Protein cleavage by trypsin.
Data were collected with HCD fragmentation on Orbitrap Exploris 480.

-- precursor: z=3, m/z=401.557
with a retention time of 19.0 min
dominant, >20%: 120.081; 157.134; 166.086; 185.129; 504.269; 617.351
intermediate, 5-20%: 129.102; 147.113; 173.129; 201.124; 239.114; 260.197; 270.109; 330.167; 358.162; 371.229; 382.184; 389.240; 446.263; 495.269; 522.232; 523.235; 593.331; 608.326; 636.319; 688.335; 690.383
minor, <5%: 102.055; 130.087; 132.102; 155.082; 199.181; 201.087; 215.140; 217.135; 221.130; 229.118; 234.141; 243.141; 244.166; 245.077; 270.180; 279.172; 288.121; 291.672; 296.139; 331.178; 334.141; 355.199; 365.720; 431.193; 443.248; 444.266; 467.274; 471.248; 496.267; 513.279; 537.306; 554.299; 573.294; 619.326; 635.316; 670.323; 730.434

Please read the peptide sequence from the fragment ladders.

From precursor m/z 401.557 and charge 3+, the neutral mass comes to 1201.649 Da.

y series | from C-terminus | start H2O + H+ (19.018):
y1 147.113: +128.095 = K
y2 260.197: +113.084 = L/I
y3 389.240: +129.043 = E
y4 446.263: +57.023 = G
y5 593.331: +147.068 = F
y6 690.383: +97.052 = P
Gap from the last y ion to MH+: 512.27 = residues left unassigned

Combined: [512.27 Da]PFGELK. These steps give only the mass of each gap. Leu and Ile weigh the same, so both are written L.

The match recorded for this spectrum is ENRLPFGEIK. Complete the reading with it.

The gap of 512.27 is ENRL, calculated 512.271.
Total: 1201.646 Da calculated, 1201.649 Da from the precursor.

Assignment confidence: 0.99
Marked peaks: y1 147.11, y2 260.20, y3 389.24, y4 446.26, y5 593.33, y6 690.38, y9(2+) 537.31, b4 513.28, y1-H2O 129.10, y1-NH3 130.09, y3-H2O 371.23, b3-H2O 382.18, b4-H2O 495.27, a1 102.06, int FGE 334.14, int PFGE 431.19, imm. F 120.08